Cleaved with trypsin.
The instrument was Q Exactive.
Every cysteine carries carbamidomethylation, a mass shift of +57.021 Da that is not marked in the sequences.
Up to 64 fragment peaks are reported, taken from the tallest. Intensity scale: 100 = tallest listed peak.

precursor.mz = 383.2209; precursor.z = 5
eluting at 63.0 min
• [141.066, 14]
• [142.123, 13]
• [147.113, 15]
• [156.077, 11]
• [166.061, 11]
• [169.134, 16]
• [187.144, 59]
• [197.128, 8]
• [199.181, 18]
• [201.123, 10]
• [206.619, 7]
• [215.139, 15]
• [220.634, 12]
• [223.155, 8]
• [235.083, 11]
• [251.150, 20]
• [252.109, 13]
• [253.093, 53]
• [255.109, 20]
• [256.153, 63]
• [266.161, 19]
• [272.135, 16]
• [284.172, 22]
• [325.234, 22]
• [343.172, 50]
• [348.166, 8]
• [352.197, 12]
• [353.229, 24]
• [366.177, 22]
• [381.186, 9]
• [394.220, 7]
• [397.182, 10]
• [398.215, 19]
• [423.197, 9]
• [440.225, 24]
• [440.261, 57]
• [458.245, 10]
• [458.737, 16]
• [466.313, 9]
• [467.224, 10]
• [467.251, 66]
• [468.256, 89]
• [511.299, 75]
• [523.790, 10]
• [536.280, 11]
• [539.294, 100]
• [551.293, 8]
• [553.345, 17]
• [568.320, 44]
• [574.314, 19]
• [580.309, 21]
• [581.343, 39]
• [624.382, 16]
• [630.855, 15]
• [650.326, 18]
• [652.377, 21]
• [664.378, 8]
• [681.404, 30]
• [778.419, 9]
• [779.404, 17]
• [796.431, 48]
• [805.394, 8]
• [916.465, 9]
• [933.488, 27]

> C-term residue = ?
Lysine [K].

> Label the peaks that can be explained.
147.113 -> y1; 169.134 -> internal PV-CO; 187.144 -> internal LT-CO; 197.128 -> internal PV; 215.139 -> internal LT; 223.155 -> internal IH-CO; 251.150 -> internal IH; 252.109 -> internal NH; 253.093 -> internal HD; 256.153 -> y4^2; 266.161 -> y2-H2O; 272.135 -> internal DR; 284.172 -> y2; 343.172 -> b3; 352.197 -> internal TIH; 353.229 -> internal RPV; 366.177 -> internal IHD; 381.186 -> y3-NH3; 398.215 -> y3; 423.197 -> b4-NH3; 440.225 -> b4; 458.245 -> y8-H2O^2; 458.737 -> y8-NH3^2; 466.313 -> internal RPVI; 467.224 -> internal TIHD; 467.251 -> y8^2; 468.256 -> internal DRPV; 511.299 -> y4; 523.790 -> y9^2; 539.294 -> b5; 551.293 -> y5-NH3; 568.320 -> y5; 574.314 -> y10^2; 624.382 -> a6; 630.855 -> y11^2; 652.377 -> b6; 664.378 -> y6-NH3; 681.404 -> y6; 778.419 -> y7-H2O; 779.404 -> y7-NH3; 796.431 -> y7; 916.465 -> y8-NH3; 933.488 -> y8

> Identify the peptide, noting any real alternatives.
1. ADRPVILTIHDIGLNHK (99%)

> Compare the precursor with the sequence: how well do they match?
Against the calculated m/z of 383.2211, the error is -0.5 ppm.

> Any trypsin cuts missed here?
It has none.